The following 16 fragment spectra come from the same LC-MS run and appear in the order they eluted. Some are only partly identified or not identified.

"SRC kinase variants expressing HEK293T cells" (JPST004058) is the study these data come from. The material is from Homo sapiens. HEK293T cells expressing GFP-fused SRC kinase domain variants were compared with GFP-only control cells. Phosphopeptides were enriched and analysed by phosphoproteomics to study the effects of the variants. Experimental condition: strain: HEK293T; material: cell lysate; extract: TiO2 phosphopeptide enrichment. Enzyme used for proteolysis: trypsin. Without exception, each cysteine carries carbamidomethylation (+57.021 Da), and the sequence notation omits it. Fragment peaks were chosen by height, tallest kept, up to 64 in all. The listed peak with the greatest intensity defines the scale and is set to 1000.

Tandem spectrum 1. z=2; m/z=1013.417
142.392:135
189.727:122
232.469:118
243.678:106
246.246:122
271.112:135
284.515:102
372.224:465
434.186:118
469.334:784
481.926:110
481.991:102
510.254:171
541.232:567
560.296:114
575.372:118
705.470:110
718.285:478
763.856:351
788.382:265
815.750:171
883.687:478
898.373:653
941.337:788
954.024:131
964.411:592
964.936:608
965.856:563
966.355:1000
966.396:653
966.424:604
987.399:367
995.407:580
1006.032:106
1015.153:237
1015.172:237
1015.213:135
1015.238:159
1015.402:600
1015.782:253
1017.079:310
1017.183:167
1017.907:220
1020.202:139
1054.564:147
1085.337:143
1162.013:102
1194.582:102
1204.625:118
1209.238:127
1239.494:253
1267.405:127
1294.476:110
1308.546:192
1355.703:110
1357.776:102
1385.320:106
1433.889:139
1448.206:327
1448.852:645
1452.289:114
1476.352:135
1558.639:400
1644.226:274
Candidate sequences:
* TESSPSEASQHSMQS(ph)PQK - outside chance, 35%
* TESSPSEASQHS(ph)MQSPQK - outside chance, 20%
* something unlisted - uncertain, 45%
The peaks do not settle the modification site.
Labelled peaks (best match): 372.22 (y3); 718.29 (b7); 898.37 (y16^2); 964.41 (prec-98^2); 987.40 (b10-17); 1308.55 (y11)

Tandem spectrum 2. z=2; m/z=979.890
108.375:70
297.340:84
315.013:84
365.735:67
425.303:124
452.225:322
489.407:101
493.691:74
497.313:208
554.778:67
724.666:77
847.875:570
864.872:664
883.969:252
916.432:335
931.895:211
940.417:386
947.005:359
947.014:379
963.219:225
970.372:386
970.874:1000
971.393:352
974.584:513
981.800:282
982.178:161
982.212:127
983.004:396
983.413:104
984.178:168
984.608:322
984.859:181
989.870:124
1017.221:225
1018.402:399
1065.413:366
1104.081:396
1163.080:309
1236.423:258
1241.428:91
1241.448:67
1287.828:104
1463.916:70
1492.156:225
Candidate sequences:
* DDY(ph)PSRGYSDRDGYGR - outside chance, 30%
* DDYPSRGY(ph)SDRDGYGR - outside chance, 25%
* something unlisted - uncertain, 45%
The peaks do not settle the modification site.
Labelled peaks (best match): 452.23 (y4); 864.87 (y14^2); 970.87 (prec-18^2); 1236.42 (b10)

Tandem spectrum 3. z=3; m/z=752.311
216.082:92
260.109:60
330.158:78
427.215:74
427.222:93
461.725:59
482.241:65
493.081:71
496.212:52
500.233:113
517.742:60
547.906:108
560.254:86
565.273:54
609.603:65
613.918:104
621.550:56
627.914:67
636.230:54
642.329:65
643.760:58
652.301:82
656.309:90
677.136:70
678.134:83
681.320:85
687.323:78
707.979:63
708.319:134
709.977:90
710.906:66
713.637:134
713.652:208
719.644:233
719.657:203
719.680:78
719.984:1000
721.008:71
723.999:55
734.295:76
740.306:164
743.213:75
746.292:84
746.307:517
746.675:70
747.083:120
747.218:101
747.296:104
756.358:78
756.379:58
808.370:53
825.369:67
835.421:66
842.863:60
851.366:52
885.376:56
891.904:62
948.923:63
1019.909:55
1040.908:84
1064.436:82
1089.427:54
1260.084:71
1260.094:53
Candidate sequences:
* ESLSTHTS(ph)PSQS(ph)PNSVHGSR - uncertain, 55%
* ESLS(ph)THTSPSQS(ph)PNSVHGSR - outside chance, 10%
* ESLSTHTSPS(ph)QS(ph)PNSVHGSR - outside chance, 10%
* something unlisted - outside chance, 25%
The peaks do not settle the modification site.
Labelled peaks (best match): 427.22 (y8^2); 461.73 (b9-98^2); 500.23 (b5-18); 642.33 (y6); 719.64 (prec-98^3); 746.31 (prec-18^3); 756.36 (b7); 756.38 (y7); 825.37 (b8-98); 835.42 (y8-18); 851.37 (b16-98^2); 1019.91 (y18^2); 1040.91 (b19^2); 1089.43 (b10-18)

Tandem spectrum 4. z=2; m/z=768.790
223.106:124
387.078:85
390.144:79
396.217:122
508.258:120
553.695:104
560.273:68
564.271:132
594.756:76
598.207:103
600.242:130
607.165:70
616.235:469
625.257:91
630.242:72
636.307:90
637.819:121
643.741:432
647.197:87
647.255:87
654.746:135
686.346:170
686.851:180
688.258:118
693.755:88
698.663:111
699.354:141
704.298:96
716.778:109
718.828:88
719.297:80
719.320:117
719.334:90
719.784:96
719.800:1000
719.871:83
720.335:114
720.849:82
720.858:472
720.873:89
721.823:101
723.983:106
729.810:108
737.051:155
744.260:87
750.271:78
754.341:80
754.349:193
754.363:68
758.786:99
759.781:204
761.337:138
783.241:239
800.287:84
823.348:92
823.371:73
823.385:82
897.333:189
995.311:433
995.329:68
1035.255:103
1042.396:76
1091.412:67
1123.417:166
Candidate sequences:
* SYYKPDS(ph)PEY(ph)K - secure, 99%
Protein's organism: Homo sapiens
Labelled peaks: 223.11 (a2); 390.14 (y2); 553.70 (y8-17^2); 594.76 (y9-98^2); 616.24 (y4); 643.74 (y9^2); 719.80 (prec-98^2); 754.34 (b6); 759.78 (prec-18^2); 783.24 (y5); 800.29 (y6-98); 823.37 (b7-98); 897.33 (y7-98); 995.31 (y7); 1123.42 (y8)

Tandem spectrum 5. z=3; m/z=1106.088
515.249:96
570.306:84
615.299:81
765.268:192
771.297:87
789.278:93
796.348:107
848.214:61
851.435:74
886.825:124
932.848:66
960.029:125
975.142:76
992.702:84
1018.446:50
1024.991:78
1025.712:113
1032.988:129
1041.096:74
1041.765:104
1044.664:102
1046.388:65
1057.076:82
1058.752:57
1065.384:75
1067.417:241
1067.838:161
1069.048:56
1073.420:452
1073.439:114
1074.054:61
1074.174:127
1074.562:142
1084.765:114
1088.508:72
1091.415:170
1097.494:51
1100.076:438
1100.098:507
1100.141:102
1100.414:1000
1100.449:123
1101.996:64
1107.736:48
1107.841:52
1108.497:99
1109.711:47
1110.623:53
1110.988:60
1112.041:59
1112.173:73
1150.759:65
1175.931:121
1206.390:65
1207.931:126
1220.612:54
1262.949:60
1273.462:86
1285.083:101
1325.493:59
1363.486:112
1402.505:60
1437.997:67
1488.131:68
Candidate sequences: none found

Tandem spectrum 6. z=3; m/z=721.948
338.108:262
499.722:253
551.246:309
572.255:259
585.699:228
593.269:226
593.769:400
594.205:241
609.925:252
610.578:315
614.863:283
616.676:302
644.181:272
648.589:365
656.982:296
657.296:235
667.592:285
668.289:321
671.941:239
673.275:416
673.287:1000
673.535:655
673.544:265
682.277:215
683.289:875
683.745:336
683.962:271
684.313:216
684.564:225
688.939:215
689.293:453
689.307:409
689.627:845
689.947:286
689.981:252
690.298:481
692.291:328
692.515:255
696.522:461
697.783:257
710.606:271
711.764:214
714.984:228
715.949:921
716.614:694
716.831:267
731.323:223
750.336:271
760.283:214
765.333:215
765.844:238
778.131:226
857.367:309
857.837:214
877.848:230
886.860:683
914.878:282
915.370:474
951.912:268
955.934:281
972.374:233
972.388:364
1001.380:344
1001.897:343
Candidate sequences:
* YGDGGSS(ph)FQSTTGHCVHMR - favoured, 70%
* YGDGGS(ph)SFQSTTGHCVHMR - outside chance, 10%
* something unlisted - outside chance, 20%
The peaks do not settle the modification site.
Labelled peaks (best match): 593.27 (y10^2); 648.59 (y17^3); 657.30 (y11^2); 667.59 (y18^3); 689.29 (prec-98^3); 689.63 (prec-98^3 13C); 715.95 (prec-18^3); 765.33 (y13-98^2); 857.84 (y14^2); 877.85 (y15-17^2); 914.88 (y16^2); 951.91 (y18-98^2); 972.37 (y17^2)

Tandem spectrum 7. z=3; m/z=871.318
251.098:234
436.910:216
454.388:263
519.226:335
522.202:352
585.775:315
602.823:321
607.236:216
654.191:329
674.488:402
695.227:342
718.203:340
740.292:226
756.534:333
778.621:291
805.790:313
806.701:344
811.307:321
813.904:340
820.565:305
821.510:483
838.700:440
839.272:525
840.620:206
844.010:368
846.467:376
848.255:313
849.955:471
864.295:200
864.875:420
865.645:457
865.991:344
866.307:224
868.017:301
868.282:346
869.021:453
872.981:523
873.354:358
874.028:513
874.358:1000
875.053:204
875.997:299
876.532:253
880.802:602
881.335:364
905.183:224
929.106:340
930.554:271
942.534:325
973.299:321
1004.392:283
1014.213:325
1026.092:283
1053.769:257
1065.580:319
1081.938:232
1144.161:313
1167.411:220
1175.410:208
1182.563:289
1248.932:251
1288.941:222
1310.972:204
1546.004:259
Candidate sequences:
* DYGPGSYGGMDRDY(ph)GHGSY(ph)GGQR - outside chance, 15%
* DYGPGSY(ph)GGMDRDY(ph)GHGSYGGQR - outside chance, 10%
* DYGPGSY(ph)GGMDRDYGHGSY(ph)GGQR - outside chance, 5%
* DYGPGSYGGMDRDY(ph)GHGS(ph)YGGQR - outside chance, 5%
* something unlisted - favoured, 65%
The peaks do not settle the modification site.
Labelled peaks (best match): 251.10 (a2); 740.29 (b7); 778.62 (y21^3); 805.79 (y13-17^2); 865.65 (prec-17^3); 1167.41 (y21^2); 1248.93 (y22^2)

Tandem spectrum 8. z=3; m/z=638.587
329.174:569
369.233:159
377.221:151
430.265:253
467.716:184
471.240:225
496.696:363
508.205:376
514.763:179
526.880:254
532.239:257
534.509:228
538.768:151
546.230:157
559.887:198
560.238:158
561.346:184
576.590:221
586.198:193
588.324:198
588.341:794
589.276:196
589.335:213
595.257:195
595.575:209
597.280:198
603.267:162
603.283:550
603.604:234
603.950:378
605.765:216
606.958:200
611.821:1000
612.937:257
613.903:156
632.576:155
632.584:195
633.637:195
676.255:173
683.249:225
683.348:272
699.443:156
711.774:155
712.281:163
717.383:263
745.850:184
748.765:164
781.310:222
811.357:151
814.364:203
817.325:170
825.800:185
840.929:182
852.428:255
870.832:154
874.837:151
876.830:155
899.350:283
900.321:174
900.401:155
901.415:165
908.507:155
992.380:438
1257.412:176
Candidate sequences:
* GYDRYEDY(ph)DYRYR - probable, 90%
Protein's organism: Homo sapiens
Labelled peaks: 329.17 (y4^2); 508.21 (y6^2); 526.88 (y10^3); 632.58 (prec-18^3); 711.77 (y9^2); 712.28 (y9^2 13C); 781.31 (y10-17^2); 899.35 (b7); 1257.41 (b9)

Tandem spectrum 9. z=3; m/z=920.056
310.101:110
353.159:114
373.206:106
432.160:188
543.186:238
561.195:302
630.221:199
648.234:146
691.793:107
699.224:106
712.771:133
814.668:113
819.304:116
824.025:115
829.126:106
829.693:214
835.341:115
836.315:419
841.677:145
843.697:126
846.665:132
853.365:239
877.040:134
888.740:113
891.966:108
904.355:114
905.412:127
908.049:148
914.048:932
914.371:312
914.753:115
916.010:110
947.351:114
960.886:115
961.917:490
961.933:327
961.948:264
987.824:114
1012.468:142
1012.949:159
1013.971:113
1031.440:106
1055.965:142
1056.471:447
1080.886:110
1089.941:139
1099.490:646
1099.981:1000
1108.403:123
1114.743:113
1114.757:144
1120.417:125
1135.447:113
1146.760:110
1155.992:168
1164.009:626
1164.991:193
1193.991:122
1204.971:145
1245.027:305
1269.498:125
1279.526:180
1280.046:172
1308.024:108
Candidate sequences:
* EAACESSTPSWASDHNY(ph)NAVKPEK - probable, 90%
Protein's organism: Homo sapiens
Labelled peaks: 373.21 (y3); 432.16 (b4); 543.19 (b5-18); 561.20 (b5); 630.22 (b6-18); 648.23 (b6); 836.32 (b8); 853.37 (y22^3); 877.04 (y23^3); 914.05 (prec-18^3); 914.37 (prec-17^3); 961.92 (y16^2); 1012.47 (y17^2); 1055.97 (y18^2); 1099.49 (y19^2); 1120.42 (b20-18^2); 1164.01 (y20^2); 1279.53 (y22^2)

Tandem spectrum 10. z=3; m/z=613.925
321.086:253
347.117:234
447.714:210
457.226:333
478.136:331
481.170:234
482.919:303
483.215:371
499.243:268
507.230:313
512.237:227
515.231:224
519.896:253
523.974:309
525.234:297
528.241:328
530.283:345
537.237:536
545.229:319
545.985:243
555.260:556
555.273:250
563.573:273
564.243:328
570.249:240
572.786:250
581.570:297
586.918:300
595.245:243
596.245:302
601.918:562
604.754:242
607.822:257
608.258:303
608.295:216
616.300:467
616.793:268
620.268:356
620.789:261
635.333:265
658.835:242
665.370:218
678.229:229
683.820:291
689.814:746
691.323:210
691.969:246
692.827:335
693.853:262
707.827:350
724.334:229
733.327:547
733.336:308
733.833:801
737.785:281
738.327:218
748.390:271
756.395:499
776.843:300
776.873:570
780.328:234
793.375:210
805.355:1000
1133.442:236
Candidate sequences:
* DDGSSM(ox)SFY(ph)VRPSPAK - probable, 90%
Protein's organism: Homo sapiens
Labelled peaks: 499.24 (y8^2); 537.24 (y14^3); 572.79 (y9^2); 608.26 (prec-17^3); 616.30 (y10^2); 689.81 (y11^2); 724.33 (y12-18^2); 733.33 (y12^2); 733.83 (y12^2 13C); 776.84 (y13^2); 805.36 (y14^2)

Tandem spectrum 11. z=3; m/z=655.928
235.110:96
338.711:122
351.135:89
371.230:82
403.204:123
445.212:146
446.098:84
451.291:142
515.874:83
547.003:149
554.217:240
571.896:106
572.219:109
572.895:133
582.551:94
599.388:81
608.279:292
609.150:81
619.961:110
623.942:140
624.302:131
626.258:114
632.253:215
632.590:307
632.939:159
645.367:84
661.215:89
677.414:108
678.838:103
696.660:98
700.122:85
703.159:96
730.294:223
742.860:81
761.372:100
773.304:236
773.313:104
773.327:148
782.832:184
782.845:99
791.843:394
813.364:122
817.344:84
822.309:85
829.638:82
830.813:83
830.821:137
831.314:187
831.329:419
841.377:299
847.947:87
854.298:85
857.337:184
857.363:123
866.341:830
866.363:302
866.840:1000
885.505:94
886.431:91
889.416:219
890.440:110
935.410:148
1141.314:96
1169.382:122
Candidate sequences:
* AYADSY(ph)YYEDGGMKPR - favoured, 75%
* AYADSYYY(ph)EDGGMKPR - outside chance, 5%
* something unlisted - outside chance, 20%
The peaks do not settle the modification site.
Labelled peaks (best match): 235.11 (b2); 445.21 (y8^2); 446.10 (int DSY(ph)); 554.22 (y13^3); 608.28 (y10^2); 632.25 (y15^3); 632.59 (y15^3 13C); 773.30 (y12^2); 822.31 (y13-17^2); 830.82 (y13^2); 857.34 (y14-18^2); 866.34 (y14^2); 866.84 (y14^2 13C); 889.42 (y8)

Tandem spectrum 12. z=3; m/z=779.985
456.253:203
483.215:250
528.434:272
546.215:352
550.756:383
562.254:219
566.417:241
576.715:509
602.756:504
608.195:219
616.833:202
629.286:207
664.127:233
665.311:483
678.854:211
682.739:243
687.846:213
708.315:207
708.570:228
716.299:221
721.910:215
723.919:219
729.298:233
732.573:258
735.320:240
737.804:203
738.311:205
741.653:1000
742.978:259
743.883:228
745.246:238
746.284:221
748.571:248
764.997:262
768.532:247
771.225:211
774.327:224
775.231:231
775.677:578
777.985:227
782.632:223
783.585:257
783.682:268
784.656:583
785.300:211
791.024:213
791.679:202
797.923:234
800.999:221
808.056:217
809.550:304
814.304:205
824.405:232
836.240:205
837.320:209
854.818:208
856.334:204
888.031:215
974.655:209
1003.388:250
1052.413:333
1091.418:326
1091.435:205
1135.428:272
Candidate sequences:
* RDDIEDGDSMISS(ph)ATSDTGSAK - uncertain, 60%
* RDDIEDGDSMIS(ph)SATSDTGSAK - outside chance, 25%
* something unlisted - outside chance, 15%
The peaks do not settle the modification site.
Protein's organism: Homo sapiens
Labelled peaks (best match): 483.22 (b4-17); 546.22 (y11^2); 602.76 (y12^2); 629.29 (b5); 665.31 (y7); 737.80 (b14-98^2); 738.31 (b14-98^2 13C); 837.32 (b15^2); 1003.39 (b9); 1091.42 (y11)

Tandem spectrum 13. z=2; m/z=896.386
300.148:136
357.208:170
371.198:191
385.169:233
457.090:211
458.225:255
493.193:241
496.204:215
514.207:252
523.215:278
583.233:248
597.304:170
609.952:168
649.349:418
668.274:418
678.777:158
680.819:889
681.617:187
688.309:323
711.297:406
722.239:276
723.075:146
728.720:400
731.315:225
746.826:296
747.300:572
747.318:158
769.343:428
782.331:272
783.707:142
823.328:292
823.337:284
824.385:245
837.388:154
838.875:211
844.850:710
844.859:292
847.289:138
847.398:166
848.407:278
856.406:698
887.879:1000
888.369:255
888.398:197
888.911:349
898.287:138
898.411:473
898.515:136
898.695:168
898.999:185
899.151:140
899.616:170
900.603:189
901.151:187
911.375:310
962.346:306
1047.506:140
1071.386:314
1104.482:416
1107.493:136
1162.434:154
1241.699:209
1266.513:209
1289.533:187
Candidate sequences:
* DLAASDDY(ph)RGCLDLK - probable, 90%
Protein's organism: Homo sapiens
Labelled peaks: 357.21 (y3-18); 371.20 (b4); 458.23 (b5); 711.30 (y11^2); 782.33 (y13^2); 823.33 (b14^2); 838.88 (y14^2); 847.40 (prec-98^2); 887.88 (prec-17^2); 1104.48 (y8)

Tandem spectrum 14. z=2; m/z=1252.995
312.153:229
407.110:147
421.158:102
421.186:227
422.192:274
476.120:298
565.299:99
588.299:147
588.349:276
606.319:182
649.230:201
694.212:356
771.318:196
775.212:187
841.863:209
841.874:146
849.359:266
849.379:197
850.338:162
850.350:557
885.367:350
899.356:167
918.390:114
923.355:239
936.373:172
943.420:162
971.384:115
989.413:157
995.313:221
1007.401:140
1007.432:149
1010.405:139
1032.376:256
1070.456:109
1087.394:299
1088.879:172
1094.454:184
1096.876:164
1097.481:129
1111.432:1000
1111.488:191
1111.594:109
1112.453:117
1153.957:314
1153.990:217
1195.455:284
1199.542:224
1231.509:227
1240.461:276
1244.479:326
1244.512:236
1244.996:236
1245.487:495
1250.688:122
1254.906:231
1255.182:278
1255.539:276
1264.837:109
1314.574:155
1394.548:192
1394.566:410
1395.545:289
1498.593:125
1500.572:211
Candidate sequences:
* TVIEYY(ph)SASNGEPDEDAYDMR - favoured, 80%
* something unlisted - outside chance, 20%
Labelled peaks: 421.19 (y3); 588.30 (b5-18); 606.32 (b5); 649.23 (int IEYY(ph)); 849.36 (b6); 899.36 (y7); 936.37 (b7); 989.41 (b8-18); 1007.40 (b8); 1087.39 (y18-18^2); 1094.45 (b9); 1111.43 (y9); 1240.46 (y10); 1244.48 (prec-17^2); 1394.55 (b12); 1395.55 (b12 13C); 1498.59 (y13)

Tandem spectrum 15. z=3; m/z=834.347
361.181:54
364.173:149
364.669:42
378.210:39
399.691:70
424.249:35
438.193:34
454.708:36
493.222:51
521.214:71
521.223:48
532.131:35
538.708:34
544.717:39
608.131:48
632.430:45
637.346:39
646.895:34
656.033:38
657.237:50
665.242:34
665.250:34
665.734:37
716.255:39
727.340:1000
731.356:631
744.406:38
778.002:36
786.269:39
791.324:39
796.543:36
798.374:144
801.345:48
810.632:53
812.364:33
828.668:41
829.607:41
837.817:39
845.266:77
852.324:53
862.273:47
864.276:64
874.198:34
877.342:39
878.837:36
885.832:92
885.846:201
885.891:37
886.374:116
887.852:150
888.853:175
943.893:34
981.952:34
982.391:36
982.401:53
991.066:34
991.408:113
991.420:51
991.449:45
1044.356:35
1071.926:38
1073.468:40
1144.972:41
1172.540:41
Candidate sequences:
* VNFCPLPSEQCY(ph)QAPGGPEDR - probable, 90%
Protein's organism: Homo sapiens
Labelled peaks: 364.17 (y7^2); 399.69 (y8^2); 493.22 (a4); 521.21 (b4); 532.13 (int QCY(ph)); 665.25 (y11^2); 727.34 (y7); 731.36 (b6); 798.37 (y8); 828.67 (prec-17^3); 885.85 (y15^2); 982.40 (y17-17^2); 1172.54 (b10)

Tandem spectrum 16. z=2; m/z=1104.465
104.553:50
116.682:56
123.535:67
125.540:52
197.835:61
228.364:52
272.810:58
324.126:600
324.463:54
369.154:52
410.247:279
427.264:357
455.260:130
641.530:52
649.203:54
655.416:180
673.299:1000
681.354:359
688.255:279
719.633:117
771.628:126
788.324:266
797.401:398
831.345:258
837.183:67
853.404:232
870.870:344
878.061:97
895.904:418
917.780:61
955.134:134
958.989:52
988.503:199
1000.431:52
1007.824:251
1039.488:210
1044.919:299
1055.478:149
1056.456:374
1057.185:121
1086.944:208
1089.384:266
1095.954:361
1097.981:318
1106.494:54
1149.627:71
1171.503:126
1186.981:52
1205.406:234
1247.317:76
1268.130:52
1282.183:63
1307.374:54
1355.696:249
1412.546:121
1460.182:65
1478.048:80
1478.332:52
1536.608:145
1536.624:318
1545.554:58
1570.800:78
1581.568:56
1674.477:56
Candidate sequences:
* LNINPEDGMADYSDPSY(ph)VK - probable, 85%
* something unlisted - outside chance, 15%
Protein's organism: Homo sapiens
Labelled peaks: 427.26 (a4); 455.26 (b4); 673.30 (y5); 681.35 (b6); 788.32 (y6); 853.40 (b8); 1055.48 (b10); 1095.95 (prec-17^2); 1412.55 (y12)